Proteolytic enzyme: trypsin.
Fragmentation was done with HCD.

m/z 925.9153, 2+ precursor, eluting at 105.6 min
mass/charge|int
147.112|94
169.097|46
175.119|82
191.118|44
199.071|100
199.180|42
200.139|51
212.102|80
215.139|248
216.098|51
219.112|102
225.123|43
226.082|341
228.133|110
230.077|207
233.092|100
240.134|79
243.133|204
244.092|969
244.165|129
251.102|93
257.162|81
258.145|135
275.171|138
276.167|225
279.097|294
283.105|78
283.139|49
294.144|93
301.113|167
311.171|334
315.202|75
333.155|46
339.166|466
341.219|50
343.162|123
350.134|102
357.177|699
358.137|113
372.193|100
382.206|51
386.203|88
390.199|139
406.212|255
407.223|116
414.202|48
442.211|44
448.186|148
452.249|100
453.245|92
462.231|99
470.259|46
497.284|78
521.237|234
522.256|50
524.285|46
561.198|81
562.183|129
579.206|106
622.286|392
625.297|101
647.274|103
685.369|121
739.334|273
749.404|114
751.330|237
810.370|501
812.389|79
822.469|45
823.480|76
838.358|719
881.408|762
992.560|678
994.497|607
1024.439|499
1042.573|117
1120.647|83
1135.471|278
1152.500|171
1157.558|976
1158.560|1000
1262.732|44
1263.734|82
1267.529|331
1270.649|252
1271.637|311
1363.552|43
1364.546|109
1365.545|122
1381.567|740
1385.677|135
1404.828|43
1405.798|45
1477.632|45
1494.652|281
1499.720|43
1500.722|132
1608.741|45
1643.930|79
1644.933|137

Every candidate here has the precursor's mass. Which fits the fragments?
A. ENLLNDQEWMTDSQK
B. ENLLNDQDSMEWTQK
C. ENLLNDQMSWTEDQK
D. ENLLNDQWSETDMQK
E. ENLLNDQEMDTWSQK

Chosen: D (ENLLNDQWSETDMQK). b and y ions matched to peaks: 10 for A, 10 for B, 11 for C, 15 for D and 10 for E.

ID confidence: 0.99
Fragment ions: y1 (147.112); NL-CO internal (200.139); a2 (216.098); b2-H2O (226.082); NL internal (228.133); ND internal (230.077); b2 (244.092); y2-H2O (257.162); y2-NH3 (258.145); y2 (275.171); b3-H2O (339.166); NLL internal (341.219); LND internal (343.162); b3 (357.177); NDQ internal (358.137); y3 (406.212); b4-H2O (452.249); b4 (470.259); y4 (521.237); y5 (622.286); y6 (751.330); b7-NH3 (810.370); y7 (838.358); y8 (1024.439); y9-NH3 (1135.471); y9 (1152.500); y10 (1267.529); y11-H2O (1363.552); y11-NH3 (1364.546); y11-NH3+i (1365.545); y11 (1381.567); y12-NH3 (1477.632); y12 (1494.652)